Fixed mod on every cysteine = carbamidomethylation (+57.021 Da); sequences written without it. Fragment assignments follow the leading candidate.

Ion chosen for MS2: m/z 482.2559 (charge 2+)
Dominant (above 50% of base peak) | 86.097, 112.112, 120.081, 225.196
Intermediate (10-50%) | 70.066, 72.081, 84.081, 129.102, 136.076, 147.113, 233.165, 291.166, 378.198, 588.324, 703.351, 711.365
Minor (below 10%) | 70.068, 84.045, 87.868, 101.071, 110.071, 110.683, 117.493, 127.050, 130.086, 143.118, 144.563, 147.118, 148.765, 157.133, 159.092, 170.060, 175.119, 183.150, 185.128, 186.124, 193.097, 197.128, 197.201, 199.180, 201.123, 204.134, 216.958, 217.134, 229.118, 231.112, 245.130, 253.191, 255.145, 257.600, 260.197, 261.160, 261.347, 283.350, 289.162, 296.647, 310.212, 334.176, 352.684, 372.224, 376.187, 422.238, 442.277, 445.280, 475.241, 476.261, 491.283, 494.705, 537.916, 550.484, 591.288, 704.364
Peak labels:
- 175.119: y(1) +R
- 289.162: y(2) +N
- 475.241: y(3) +W
- 588.324: y(4) +L
- 703.351: y(5) +D
- 261.160: b(2) +FL
- 376.187: b(3) +D
- 233.165: a(2)
- 86.097: imm(L/I)
- 120.081: imm(F)
- 159.092: imm(W)
First choice: FLDLWNR 95%
Elemental formula: C46H66N12O11
Calculated monoisotopic mass: 962.4974 Da
Precursor error: -0.2 ppm
Explained intensity: 39%
Backbone bonds with an ion: 5 of 6

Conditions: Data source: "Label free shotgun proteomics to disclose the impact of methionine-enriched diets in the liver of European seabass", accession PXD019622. Origin (species): Dicentrarchus labrax. Recorded for this sample: material: liver; time: 85 days of feeding. Digestion of the proteins employed trypsin. Acquired on Q Exactive.